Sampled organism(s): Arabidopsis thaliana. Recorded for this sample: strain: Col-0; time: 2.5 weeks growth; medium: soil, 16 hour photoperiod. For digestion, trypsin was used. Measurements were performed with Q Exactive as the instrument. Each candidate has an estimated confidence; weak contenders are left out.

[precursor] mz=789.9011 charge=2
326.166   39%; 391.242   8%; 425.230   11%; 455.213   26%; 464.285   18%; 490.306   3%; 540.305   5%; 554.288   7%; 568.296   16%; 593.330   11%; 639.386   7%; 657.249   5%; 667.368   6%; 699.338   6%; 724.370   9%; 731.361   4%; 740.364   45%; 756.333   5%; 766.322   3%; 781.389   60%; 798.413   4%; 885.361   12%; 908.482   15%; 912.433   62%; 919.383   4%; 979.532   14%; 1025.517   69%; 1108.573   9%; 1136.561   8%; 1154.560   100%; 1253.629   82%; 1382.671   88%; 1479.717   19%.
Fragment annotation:
* 455.21 = int PEVE
* 464.29 = y4
* 554.29 = b5
* 568.30 = int PEVEL
* 593.33 = y5
* 667.37 = b6
* 699.34 = int PEVELM
* 724.37 = y6
* 731.36 = y13-H2O++
* 740.36 = y13++
* 781.39 = y7
* 798.41 = b7
* 912.43 = y8
* 1025.52 = y9
* 1136.56 = y10-H2O
* 1154.56 = y10
* 1253.63 = y11
* 1382.67 = y12
* 1479.72 = y13
Candidates, best first:
- VPEVELMGMEGFIK, probability 99%
Formula: C71H115N15O21S2 | Monoisotopic mass: 1577.7833 Da | Intensity explained: 82% | Bond coverage: 10 of 13 | Protein: Ferredoxin-thioredoxin reductase subunit A2, chloroplastic (FTRA2, Q8LBP6) | Location: 124-137 | Taxon: Arabidopsis thaliana